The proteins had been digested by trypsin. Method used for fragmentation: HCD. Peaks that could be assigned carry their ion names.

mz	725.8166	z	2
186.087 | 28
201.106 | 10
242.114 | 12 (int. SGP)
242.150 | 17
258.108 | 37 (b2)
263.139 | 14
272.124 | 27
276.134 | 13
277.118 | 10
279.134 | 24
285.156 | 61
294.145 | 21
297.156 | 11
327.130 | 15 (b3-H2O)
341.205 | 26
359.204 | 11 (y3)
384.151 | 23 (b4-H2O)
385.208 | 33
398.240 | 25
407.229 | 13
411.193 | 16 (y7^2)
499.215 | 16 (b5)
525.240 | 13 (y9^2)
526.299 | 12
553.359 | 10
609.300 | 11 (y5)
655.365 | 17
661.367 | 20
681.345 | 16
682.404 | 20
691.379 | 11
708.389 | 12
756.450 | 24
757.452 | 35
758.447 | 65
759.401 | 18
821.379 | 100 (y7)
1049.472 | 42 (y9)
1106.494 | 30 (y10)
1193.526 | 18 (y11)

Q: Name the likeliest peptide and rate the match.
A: [Carbamyl]-DVSGPMPDSYSPR (confidence 0.99)

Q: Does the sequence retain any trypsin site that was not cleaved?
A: Missed cleavages: none.